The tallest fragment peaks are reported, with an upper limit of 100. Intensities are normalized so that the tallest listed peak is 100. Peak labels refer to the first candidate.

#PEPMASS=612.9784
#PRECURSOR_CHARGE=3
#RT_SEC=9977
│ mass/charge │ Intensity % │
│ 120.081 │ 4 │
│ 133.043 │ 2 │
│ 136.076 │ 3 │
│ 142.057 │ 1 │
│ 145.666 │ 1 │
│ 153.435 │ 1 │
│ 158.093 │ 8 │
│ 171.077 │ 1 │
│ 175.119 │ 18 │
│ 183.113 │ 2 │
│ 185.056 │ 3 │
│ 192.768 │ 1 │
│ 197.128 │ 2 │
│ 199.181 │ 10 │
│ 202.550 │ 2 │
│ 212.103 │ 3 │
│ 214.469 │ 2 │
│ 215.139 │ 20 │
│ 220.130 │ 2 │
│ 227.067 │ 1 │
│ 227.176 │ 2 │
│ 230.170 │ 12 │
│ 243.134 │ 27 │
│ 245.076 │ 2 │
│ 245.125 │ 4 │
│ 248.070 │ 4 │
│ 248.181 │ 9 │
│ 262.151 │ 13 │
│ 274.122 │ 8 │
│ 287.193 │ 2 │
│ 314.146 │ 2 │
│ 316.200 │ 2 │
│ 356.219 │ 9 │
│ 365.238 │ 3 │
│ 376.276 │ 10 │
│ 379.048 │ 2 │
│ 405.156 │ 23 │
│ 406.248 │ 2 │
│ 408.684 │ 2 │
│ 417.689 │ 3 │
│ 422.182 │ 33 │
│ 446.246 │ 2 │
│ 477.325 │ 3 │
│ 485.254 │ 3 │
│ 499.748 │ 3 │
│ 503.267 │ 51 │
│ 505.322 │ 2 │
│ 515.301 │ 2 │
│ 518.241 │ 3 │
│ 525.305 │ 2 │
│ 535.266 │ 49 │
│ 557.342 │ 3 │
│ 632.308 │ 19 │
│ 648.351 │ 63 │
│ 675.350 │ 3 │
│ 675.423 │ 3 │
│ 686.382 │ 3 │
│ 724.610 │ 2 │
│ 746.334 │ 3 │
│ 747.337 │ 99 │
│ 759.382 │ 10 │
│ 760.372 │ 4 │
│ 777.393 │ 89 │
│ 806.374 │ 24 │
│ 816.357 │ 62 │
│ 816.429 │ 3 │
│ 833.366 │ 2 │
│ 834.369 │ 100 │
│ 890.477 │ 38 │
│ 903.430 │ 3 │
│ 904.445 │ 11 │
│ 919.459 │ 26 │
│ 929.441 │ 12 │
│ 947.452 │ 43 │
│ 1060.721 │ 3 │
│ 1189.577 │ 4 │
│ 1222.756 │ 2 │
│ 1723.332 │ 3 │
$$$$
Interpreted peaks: y1 +R at 175.12; y2 +S at 262.15; y3 +C(cam) at 422.18; y4 +I at 535.27; y5 +I at 648.35; y6 +E at 777.39; y7 +I at 890.48; b1 +(tmt)-G at 287.19; b3 +TD at 503.27; b4 +E at 632.31; b5 +D at 747.34; b6 +S at 834.37; b7 +L at 947.45; b9 +IE at 1189.58; y1-NH3 at 158.09; y2-NH3 at 245.13; y3-NH3 at 405.16; y4-NH3 at 518.24; y6-H2O at 759.38; y6-NH3 at 760.37; b3-H2O at 485.25; b6-H2O at 816.36; b7-H2O at 929.44; a6 at 806.37; a7 at 919.46; int. LI-CO at 199.18; int. IE-CO at 215.14; int. DE-H2O at 227.07; int. LI at 227.18; int. IE at 243.13; int. DE at 245.08; int. C(cam)S at 248.07; int. IC(cam) at 274.12; int. LIE at 356.22; immonium C(cam) at 133.04; intact tag at 230.17
First choice: (tmt)-GTDEDSLIEIIC(cam)SR (0.99)
Calculated mass: 1835.9138 Da
Error: -0.2 ppm
Matched intensity: 88%
Bonds covered: 12 of 13
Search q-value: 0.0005
Observed mass: 1835.913 Da
Termini: one end was not made by the enzyme

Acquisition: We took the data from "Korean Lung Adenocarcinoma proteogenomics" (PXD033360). Sample source (organism): Homo sapiens. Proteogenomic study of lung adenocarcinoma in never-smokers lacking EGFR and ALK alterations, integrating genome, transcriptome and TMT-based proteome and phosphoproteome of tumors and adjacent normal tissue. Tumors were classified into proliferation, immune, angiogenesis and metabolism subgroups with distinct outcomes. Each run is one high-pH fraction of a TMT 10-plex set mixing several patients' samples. Conditions of this sample: material: lung tissue; clinical group: never-smoker lung adenocarcinoma without EGFR or ALK alteration; extract: tryptic peptides, high-pH reversed-phase fraction, global proteome; fraction: 21. Proteins were digested with trypsin. Spectra from Q Exactive, fragmentation method HCD.